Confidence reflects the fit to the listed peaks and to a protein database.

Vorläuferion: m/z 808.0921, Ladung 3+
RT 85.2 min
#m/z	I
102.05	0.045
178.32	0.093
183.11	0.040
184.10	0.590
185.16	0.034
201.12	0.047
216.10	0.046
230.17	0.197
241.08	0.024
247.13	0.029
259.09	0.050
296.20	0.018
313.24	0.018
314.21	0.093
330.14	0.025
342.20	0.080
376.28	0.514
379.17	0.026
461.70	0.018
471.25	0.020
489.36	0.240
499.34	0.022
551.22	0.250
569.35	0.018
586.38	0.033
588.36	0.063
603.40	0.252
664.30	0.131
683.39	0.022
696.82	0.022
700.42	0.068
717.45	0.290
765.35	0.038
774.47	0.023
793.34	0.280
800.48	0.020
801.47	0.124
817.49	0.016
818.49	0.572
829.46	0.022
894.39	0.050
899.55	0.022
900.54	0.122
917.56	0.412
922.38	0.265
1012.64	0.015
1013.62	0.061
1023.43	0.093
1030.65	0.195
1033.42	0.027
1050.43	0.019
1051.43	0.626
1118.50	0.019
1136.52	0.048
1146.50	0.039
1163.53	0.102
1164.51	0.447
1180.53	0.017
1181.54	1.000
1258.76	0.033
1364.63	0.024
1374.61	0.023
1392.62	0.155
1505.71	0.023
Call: [TMT6plex]-C[Methylthio]GDLEEELK[Succinyl]IVTNNLK[TMT6plex] (prob. 90%)
Molecular formula: C98[13C]8H178N22[15N]2O35S2
Matched intensity: 75%
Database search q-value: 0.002
Precursor neutral mass: 2421.254 Da
Order taken from the database: G2-D3
Annotated peaks: y1 at 376.28, y2 at 489.36, y3 at 603.40, y4 at 717.45, y5 at 818.49, y6 at 917.56, y7 at 1030.65, y8 at 1258.76, b1 at 379.17, b3 at 551.22, b4 at 664.30, b5 at 793.34, b6 at 922.38, b7 at 1051.43, b8 at 1164.51, b9 at 1392.62, b9++ at 696.82, b10 at 1505.71, y3-NH3 at 586.38, y4-NH3 at 700.42, y5-H2O at 800.48, y5-NH3 at 801.47, y6-H2O at 899.55, y6-NH3 at 900.54, y7-H2O at 1012.64, y7-NH3 at 1013.62, b7-H2O at 1033.42, b8-H2O at 1146.50, b9-H2O at 1374.61, a5 at 765.35, a6 at 894.39, a7 at 1023.43, a8 at 1136.52, a9 at 1364.63, internal-VT-H2O at 183.11, internal-VT at 201.12, internal-TN at 216.10, internal-EE-H2O at 241.08, internal-EE at 259.09, internal-IVT-H2O at 296.20, internal-IVT at 314.21, internal-TNN at 330.14, internal-LK[Succinyl] at 342.20, internal-ELK[Succinyl] at 471.25, immonium E at 102.05, tag ion at 230.17

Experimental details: The analysed material came from Mus musculus. Sample conditions: strain: C57BL/6J; material: quadriceps muscle; extract: TiO2 phosphopeptide enrichment (acetyl-lysine flow-through); sex: male; mixed groups: young, aged, aged + Corylin, pooled reference. Digestion protease: trypsin. MS instrument: Orbitrap Fusion Lumos.